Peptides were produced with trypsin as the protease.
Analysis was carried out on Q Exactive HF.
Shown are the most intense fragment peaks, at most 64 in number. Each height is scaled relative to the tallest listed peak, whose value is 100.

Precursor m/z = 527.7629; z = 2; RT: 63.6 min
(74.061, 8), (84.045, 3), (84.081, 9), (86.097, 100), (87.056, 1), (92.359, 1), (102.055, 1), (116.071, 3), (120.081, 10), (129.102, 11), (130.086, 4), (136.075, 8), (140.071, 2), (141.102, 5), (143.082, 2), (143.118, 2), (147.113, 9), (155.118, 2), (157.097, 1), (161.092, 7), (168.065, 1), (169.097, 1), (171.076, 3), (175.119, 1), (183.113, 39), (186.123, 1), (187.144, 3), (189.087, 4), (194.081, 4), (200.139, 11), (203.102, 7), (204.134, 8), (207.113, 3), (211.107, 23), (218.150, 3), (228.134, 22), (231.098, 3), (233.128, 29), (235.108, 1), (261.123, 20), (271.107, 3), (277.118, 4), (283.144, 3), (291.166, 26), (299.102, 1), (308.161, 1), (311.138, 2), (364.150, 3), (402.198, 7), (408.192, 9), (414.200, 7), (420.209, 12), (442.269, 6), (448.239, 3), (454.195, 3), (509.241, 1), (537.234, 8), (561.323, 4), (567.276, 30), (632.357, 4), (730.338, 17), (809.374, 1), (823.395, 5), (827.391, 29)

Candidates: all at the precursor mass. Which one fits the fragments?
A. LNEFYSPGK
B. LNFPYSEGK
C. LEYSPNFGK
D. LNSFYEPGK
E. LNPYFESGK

Answer: E

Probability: 99%
Labelled peaks: imm. E-H2O at 84.045; imm. K-NH3 at 84.081; imm. L/I at 86.097; imm. N at 87.056; imm. E at 102.055; imm. F at 120.081; y(1)-H2O at 129.102; y(1)-NH3 at 130.086; imm. Y at 136.075; y(1) at 147.113; y(2)-H2O at 186.123; a(2) at 200.139; y(2) at 204.134; b(2)-NH3 at 211.107; b(2) at 228.134; internal PY-CO at 233.128; internal PY at 261.123; internal FE at 277.118; internal YF-CO at 283.144; y(3) at 291.166; b(3)-NH3 at 308.161; internal YF at 311.138; internal FES at 364.150; y(4)-H2O at 402.198; internal PYF at 408.192; y(7)^2 at 414.200; y(4) at 420.209; internal PYFE at 537.234; y(5) at 567.276; y(6) at 730.338; y(7) at 827.391